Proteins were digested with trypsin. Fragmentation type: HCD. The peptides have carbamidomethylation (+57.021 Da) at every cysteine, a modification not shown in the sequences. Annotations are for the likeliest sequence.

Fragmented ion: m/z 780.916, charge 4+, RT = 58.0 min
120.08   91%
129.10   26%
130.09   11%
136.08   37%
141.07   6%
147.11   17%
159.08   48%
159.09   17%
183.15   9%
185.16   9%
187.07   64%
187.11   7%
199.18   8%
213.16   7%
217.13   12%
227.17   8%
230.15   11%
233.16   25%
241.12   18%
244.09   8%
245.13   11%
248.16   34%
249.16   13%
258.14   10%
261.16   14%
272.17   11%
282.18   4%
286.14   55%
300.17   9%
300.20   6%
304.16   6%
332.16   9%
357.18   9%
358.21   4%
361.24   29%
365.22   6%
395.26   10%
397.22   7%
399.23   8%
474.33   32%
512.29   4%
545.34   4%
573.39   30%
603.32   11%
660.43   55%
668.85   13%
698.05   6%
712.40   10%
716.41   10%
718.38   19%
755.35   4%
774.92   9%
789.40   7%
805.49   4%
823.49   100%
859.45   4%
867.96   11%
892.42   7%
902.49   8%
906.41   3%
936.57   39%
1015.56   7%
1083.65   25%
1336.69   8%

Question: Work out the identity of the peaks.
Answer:
120.08 imm(F)
129.10 y1-H2O
130.09 y1-NH3
136.08 imm(Y)
147.11 y1
159.08 a2
159.09 imm(W)
185.16 int VL-CO
187.07 b2
187.11 int SV
199.18 int LL-CO
213.16 int VL
227.17 int LL
230.15 y2-H2O
233.16 int LF-CO
244.09 int DQ
248.16 y2
258.14 a3
261.16 int LF
286.14 b3
300.17 int GNK
304.16 int FGV
357.18 int LDQ
361.24 y3
399.23 b4
474.33 y4
573.39 y5
660.43 y6
823.49 y7
936.57 y8
1083.65 y9

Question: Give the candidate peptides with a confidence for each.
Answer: DAVLDQYSMWGNKFGVLLFLYSVLLTK
Est. probability: 99%
Not ruled out: n/a

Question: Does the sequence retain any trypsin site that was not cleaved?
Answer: 1 in total, after K13.

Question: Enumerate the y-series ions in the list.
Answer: y1, y2, y3, y4, y5, y6, y7, y8 and y9.